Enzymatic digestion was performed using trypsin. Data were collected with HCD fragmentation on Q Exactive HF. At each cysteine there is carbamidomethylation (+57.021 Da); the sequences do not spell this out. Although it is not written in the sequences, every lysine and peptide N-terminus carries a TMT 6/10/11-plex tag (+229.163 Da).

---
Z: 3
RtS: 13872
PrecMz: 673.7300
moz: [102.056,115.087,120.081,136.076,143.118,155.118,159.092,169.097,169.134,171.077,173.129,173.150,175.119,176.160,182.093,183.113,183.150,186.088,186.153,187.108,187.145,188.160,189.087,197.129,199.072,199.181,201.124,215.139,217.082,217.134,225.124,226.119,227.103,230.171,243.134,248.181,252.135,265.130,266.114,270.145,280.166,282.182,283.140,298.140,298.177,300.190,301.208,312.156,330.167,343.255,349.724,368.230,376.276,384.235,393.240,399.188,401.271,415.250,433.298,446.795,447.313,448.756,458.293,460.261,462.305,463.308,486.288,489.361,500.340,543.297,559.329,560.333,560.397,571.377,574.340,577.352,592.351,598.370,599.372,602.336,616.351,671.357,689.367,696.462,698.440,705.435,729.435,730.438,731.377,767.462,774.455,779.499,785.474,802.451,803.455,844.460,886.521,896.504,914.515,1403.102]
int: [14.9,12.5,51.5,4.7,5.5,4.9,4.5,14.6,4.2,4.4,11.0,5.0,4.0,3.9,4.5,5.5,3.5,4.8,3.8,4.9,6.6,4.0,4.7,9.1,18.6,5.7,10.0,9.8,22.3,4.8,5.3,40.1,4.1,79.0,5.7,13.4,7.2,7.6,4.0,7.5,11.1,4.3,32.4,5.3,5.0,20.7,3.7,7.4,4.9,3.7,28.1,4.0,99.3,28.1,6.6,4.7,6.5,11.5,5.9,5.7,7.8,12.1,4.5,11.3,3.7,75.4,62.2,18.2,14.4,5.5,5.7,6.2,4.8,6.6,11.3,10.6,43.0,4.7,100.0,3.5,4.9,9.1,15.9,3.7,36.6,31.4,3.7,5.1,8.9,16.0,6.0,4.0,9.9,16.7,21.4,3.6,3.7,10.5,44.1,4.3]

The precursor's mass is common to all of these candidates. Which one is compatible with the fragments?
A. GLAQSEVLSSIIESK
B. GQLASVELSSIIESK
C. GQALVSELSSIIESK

C = GQALVSELSSIIESK.

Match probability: 0.99
Fragment annotation: 376.276 [y1] | 463.308 [y2] | 592.351 [y3] | 705.435 [y4] | 415.250 [b2] | 486.288 [b3] | 599.372 [b4] | 698.440 [b5] | 785.474 [b6] | 914.515 [b7] | 574.340 [y3-H2O] | 896.504 [b7-H2O] | 458.293 [a3] | 571.377 [a4] | 886.521 [a7] | 282.182 [internal LVS-H2O] | 300.190 [internal LVS] | 312.156 [internal SEL-H2O] | 330.167 [internal SEL] | 102.056 [E immonium] | 230.171 [tag ion]